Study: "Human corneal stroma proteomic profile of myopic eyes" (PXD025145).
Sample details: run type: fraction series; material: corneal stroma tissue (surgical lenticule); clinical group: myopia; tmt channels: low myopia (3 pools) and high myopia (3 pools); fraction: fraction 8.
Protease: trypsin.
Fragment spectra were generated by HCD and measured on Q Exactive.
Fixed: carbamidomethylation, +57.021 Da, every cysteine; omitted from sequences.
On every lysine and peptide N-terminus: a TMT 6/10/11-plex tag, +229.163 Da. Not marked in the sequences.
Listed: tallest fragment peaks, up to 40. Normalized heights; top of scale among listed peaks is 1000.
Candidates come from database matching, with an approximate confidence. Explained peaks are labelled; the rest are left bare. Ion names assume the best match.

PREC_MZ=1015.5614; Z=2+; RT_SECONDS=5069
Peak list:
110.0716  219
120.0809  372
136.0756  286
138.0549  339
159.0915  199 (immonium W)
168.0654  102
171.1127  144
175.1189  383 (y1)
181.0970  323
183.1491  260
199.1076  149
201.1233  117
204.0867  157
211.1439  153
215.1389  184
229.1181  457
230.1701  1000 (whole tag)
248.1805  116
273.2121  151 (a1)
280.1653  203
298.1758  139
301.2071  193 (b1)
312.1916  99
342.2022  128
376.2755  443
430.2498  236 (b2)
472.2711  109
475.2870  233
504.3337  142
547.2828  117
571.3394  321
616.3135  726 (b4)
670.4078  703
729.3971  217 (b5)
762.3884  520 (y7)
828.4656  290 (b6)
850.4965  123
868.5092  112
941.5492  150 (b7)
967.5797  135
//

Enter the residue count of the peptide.
17 residues in total.

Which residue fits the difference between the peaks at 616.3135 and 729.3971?
A difference of 113.0836 is observed; it matches leucine or isoleucine (L/I), residue mass 113.0841.

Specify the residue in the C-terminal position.
Arginine, written R.

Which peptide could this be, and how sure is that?
AEADIVLLVDGSWSIGR - 0.99

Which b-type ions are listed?
b1, b2, b4, b5, b6 and b7.

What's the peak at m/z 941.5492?
The m/z 941.5492 peak is b7, meaning the first 7 residues (AEADIVL), charge 1+.

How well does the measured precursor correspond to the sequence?
m/z (calc) = 1015.5596; error = +1.7 ppm.

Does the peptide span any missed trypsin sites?
No missed sites.